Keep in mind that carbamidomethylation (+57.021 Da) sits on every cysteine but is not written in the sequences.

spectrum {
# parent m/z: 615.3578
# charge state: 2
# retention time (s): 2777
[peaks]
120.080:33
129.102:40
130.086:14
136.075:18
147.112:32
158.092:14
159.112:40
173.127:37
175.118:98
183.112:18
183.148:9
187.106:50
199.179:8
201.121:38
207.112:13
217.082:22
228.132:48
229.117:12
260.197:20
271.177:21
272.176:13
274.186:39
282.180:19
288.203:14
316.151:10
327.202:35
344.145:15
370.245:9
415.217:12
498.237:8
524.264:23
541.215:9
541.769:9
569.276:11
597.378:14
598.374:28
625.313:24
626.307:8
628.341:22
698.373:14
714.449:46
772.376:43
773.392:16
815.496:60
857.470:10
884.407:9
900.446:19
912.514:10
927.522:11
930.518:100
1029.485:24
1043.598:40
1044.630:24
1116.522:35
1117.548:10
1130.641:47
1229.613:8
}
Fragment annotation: {"147.112": "y1 +K", "260.197": "y2 +L", "714.449": "y6", "815.496": "y7 +T", "930.518": "y8 +D", "1043.598": "y9 +L", "1130.641": "y10 +S", "187.106": "b2 +VS", "415.217": "b4 +LD", "129.102": "y1-H2O", "130.086": "y1-NH3", "912.514": "y8-H2O", "282.180": "b3-H2O", "159.112": "a2", "316.151": "internal SLD"}
Assignment: VSLDTVNQILK
Probability correct: 0.99
Elemental formula: C54H96N14O18
Calculated monoisotopic mass: 1228.7027 Da
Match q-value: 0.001
From protein: HECT-type E3 ubiquitin transferase (eel-1, U4PBY0)
Precursor neutral mass: 1228.701 Da
Stretches of unproven order: V6-I9

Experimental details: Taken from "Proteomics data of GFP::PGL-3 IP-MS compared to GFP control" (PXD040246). The sample derives from Caenorhabditis elegans. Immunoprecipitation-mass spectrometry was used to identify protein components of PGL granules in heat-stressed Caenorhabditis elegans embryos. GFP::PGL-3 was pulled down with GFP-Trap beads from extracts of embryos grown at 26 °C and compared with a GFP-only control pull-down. Digestion: trypsin. Instrument: Orbitrap Exploris 480, HCD.